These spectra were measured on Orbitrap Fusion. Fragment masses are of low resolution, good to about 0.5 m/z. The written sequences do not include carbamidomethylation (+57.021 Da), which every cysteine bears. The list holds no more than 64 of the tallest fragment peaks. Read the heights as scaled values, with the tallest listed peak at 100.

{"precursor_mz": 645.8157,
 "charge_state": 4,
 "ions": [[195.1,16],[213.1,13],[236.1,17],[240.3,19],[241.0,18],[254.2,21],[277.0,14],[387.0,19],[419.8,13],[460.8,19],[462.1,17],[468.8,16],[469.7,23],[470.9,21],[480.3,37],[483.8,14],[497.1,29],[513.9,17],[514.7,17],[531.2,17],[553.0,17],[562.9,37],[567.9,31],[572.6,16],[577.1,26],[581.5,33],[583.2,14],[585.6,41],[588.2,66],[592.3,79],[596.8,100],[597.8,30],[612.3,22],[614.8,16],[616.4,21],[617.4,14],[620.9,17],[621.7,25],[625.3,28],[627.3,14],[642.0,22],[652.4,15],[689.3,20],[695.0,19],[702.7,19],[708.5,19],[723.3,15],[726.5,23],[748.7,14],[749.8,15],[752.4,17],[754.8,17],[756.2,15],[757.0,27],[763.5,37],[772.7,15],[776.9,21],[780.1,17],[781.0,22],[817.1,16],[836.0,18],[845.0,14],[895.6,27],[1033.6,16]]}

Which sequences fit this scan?
1. QEEQM(+15.99)ETEQQNK(+8.01)DEGK(+8.01)K(+8.01)PEVK(+8.01), 99%

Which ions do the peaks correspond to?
{"y2-H2O": 236.1, "y2": 254.2, "b3": 387.0, "y4": 480.3, "y5": 616.4, "y11²⁺": 652.4, "y6": 752.4, "y14²⁺": 845.0, "y15²⁺": 895.6, "y17²⁺": 1033.6}

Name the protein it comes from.
PC4 and SFRS1-interacting protein (PSIP1, O75475), residues 318 to 338.

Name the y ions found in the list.
y2, y4, y5, y6, y11, y14, y15 and y17.

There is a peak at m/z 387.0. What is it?
Identity of m/z 387.0: b3 - the first 3 residues (QEE), charge 1+.

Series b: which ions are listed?
b3.